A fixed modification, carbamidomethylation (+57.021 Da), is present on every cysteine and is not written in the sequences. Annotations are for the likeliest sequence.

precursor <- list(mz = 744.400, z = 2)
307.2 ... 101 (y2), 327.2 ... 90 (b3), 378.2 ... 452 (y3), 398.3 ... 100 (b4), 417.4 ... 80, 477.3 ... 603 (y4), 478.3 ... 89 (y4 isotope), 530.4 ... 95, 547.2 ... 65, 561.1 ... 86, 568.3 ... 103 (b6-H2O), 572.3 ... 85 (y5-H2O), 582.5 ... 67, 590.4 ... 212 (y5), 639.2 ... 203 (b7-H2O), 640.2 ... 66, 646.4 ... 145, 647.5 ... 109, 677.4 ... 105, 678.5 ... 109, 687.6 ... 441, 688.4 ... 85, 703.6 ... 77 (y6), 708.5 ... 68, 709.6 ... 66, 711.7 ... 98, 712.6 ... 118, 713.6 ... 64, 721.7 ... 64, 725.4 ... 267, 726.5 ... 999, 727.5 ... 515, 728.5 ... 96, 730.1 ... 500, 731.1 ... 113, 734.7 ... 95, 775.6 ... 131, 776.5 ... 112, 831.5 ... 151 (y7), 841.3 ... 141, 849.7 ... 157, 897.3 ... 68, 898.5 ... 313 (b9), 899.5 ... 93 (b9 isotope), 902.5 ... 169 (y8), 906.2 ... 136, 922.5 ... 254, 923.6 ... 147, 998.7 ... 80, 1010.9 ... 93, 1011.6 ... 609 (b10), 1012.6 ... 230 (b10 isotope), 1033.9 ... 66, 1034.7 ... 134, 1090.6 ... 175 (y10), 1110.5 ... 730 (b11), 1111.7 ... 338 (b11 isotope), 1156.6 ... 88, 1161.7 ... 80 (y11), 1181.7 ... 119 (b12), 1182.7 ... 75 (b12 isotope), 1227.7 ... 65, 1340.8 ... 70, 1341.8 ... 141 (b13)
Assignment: (fo)-QVAASTAQLLVACK 0.90
Mods: formylation on the N-terminus
Elemental formula: C63H110N18O21S
Theoretical neutral mass: 1486.7814 Da
Matched intensity: 46%
Backbone bonds with an ion: 10 of 13
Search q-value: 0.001
Residues whose order the peaks leave open: Q1-A3, S5-T6

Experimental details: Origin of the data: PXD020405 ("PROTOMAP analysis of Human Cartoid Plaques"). The biological material was derived from Homo sapiens. Sample conditions: material: carotid atherosclerotic plaque tissue; clinical group: carotid atherosclerosis; method: SDS-PAGE in-gel tryptic digest, label-free LC-MS/MS; fraction: gel band 1. The protease here was trypsin. These are CID spectra. MS2 resolution: low (0.5 m/z tolerance).